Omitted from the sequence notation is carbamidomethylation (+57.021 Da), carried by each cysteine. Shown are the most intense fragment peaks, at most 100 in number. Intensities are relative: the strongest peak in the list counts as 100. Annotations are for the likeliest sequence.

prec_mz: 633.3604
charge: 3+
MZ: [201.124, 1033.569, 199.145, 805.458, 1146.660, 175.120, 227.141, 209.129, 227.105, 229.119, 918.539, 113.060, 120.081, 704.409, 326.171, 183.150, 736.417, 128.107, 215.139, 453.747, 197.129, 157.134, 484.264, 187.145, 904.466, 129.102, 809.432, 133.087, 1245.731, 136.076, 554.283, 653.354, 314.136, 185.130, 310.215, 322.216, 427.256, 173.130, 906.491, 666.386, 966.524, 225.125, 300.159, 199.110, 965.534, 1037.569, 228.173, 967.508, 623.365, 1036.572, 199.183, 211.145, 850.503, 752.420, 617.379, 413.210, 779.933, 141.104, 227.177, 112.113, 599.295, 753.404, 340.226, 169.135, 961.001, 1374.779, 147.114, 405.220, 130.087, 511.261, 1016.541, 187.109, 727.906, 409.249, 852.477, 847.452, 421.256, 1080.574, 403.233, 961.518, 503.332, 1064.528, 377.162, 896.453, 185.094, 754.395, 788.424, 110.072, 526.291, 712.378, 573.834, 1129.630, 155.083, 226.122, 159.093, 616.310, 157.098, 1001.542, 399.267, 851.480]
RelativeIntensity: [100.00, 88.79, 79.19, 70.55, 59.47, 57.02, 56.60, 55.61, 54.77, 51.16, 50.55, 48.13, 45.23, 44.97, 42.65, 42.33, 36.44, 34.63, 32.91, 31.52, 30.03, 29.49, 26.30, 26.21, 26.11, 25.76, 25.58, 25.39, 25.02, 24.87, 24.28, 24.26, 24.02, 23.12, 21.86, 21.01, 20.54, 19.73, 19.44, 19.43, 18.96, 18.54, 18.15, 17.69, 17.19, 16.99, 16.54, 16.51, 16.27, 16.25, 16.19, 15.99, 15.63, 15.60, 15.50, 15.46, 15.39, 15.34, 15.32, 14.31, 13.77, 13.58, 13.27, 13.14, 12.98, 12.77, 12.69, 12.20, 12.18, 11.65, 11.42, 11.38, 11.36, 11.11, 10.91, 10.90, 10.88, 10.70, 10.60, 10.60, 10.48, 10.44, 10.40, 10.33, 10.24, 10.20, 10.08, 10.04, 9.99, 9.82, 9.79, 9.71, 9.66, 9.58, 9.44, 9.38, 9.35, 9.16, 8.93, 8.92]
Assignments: 112.113 = a1, 175.120 = y1, 199.145 = a2, 209.129 = b2-H2O, 227.141 = b2, 314.136 = internal SPE, 322.216 = b3-H2O, 326.171 = internal PEV, 340.226 = b3, 399.267 = y3-NH3, 403.233 = y7++, 409.249 = b4-H2O, 427.256 = b4, 503.332 = y4, 554.283 = internal PEVLD, 573.834 = y10++, 617.379 = y5, 623.365 = y11++, 653.354 = b6, 704.409 = y6, 727.906 = y13-NH3++, 736.417 = y13++, 752.420 = b7, 779.933 = y14++, 788.424 = y7-NH3, 805.458 = y7, 918.539 = y8, 1016.541 = y9-NH3, 1033.569 = y9, 1129.630 = y10-NH3, 1146.660 = y10, 1245.731 = y11, 1374.779 = y12
Potential peptides:
  (+26.02)-LSLSPEVLDLTSNSLKR 75%
Neutral mass: 1897.059 Da

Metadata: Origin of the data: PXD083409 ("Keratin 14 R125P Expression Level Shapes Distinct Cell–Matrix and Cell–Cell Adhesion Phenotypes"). This sample is of Homo sapiens origin. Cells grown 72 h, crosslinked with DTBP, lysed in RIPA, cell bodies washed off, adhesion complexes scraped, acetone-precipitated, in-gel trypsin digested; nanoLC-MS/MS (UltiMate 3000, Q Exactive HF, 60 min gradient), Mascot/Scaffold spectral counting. Protease for the digest: trypsin. Acquisition was done on Q Exactive HF.